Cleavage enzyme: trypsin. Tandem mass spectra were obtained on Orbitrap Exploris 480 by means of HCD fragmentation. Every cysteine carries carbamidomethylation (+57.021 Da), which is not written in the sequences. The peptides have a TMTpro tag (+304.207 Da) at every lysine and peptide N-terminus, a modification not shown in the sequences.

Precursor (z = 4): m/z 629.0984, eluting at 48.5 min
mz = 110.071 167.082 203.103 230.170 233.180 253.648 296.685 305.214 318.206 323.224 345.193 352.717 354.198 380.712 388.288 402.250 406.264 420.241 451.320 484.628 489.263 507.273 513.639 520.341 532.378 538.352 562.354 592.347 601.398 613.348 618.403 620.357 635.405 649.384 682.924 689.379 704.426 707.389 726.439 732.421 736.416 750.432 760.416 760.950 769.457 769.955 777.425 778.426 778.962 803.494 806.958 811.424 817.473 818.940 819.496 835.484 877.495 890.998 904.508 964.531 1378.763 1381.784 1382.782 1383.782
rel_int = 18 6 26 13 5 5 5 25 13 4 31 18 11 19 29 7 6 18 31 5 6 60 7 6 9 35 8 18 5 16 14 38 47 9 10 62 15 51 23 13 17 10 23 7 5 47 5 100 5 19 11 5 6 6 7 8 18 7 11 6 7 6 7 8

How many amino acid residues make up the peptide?
Peptide length = 15 residues.

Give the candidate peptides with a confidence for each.
1. DSISAVSSEKVS(ph)PSK (near certain)

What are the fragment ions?
305.21 -> tag ion, 318.21 -> y3++, 352.72 -> y4-H3PO4++, 402.25 -> y5-H3PO4++, 420.24 -> b1, 451.32 -> y1, 489.26 -> b2-H2O, 507.27 -> b2, 520.34 -> y2-H2O, 532.38 -> int. KV, 538.35 -> y2, 562.35 -> int. EK, 618.40 -> y6-H3PO4++, 620.36 -> b3, 635.41 -> y3, 649.38 -> int. SEK, 682.92 -> y7-H3PO4++, 689.38 -> b4-H2O, 704.43 -> y4-H3PO4, 707.39 -> b4, 726.44 -> y8-H3PO4++, 736.42 -> int. SSEK, 750.43 -> a5, 760.42 -> b5-H2O, 769.96 -> y9-H3PO4++, 778.43 -> b5, 803.49 -> y5-H3PO4, 806.96 -> b10++, 818.94 -> y9++, 819.50 -> y10-H3PO4++, 877.50 -> b6, 891.00 -> b12-H3PO4++, 964.53 -> b7

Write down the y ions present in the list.
y1, y2, y3 and y9.

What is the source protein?
Microtubule-associated protein 1B (MAP1B, P46821), residues 1241 to 1255.

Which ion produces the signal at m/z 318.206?
m/z 318.206, ion y3++, the last 3 residues (PSK), charge 2+.